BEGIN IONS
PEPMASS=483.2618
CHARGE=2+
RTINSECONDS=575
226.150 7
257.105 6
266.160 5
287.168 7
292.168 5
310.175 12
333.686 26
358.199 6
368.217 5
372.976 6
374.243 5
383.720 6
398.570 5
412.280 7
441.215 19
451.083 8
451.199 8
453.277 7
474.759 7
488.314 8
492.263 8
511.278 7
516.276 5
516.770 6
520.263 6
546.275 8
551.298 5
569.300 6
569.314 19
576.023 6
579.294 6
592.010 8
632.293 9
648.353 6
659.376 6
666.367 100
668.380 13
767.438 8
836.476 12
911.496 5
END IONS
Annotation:
mz,ion
310.175,y2
441.215,y3
569.314,y4
666.367,y5
333.686,y5++
836.476,y7
292.168,y2-H2O
551.298,y4-H2O
520.263,int(PKMY)
Proposed peptide: EAVPKMYK, probability 99%
PTMs: none | Calculated monoisotopic mass: 964.5052 Da | Precursor mass error: +4.0 ppm | Share of listed intensity explained: 49% | Backbone bonds with an ion: 5 of 7 | Species: Mus musculus | Measured neutral mass: 964.509 Da | Residues whose order the peaks leave open: A2-V3, Y7-K8

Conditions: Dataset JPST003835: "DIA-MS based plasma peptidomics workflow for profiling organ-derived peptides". Organism: Mus musculus. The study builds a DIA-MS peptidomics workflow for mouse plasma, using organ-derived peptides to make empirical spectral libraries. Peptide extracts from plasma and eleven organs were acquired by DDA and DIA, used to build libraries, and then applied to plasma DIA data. Experimental condition: material: cerebellum; extract: endogenous peptide extract. Sample preparation did not include digestion with a protease. Spectra from timsTOF HT.